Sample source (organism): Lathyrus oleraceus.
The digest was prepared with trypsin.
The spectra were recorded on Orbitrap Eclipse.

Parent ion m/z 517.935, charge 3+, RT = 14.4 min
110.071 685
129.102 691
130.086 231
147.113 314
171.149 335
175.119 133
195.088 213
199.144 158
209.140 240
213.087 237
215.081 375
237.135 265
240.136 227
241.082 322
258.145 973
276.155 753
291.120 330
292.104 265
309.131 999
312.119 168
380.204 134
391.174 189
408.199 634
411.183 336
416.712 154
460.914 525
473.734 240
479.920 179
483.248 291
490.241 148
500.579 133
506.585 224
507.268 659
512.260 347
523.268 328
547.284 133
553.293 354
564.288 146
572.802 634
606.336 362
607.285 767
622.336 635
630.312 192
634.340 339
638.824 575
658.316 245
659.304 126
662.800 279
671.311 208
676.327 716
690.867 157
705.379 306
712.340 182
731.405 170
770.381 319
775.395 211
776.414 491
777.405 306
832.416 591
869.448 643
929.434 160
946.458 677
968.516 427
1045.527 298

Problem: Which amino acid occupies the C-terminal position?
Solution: The residue is lysine (K).

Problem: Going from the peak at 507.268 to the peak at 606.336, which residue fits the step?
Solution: They sit 99.068 apart, and that matches valine (V) (residue mass 99.068).

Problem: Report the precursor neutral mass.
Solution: Applying (m/z − 1.00728) × 3 yields 1550.783 Da.

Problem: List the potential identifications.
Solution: NGHVVVNGVERDEK (prob. 99%)

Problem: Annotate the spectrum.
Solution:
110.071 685 immonium H
129.102 691 y1-18
130.086 231 y1-17
147.113 314 y1
171.149 335 internal VV-28
175.119 133 unassigned
195.088 213 internal GH
199.144 158 internal VV
209.140 240 internal HV-28
213.087 237 unassigned
215.081 375 unassigned
237.135 265 internal HV
240.136 227 unassigned
241.082 322 unassigned
258.145 973 y2-18
276.155 753 y2
291.120 330 b3-18
292.104 265 b3-17
309.131 999 b3
312.119 168 unassigned
380.204 134 a4
391.174 189 b4-17
408.199 634 b4
411.183 336 unassigned
416.712 154 y7^2
460.914 525 y12^3
473.734 240 y8^2
479.920 179 y13^3
483.248 291 unassigned
490.241 148 b5-17
500.579 133 unassigned
506.585 224 unassigned
507.268 659 b5
512.260 347 precursor-17^3
523.268 328 y9^2
547.284 133 y4
553.293 354 unassigned
564.288 146 y10-17^2
572.802 634 y10^2
606.336 362 b6
607.285 767 unassigned
622.336 635 y11^2
630.312 192 b12-17^2
634.340 339 unassigned
638.824 575 b12^2
658.316 245 y5-18
659.304 126 y5-17
662.800 279 unassigned
671.311 208 unassigned
676.327 716 y5
690.867 157 y12^2
705.379 306 unassigned
712.340 182 unassigned
731.405 170 unassigned
770.381 319 unassigned
775.395 211 y6
776.414 491 unassigned
777.405 306 b8
832.416 591 y7
869.448 643 unassigned
929.434 160 y8-17
946.458 677 y8
968.516 427 unassigned
1045.527 298 y9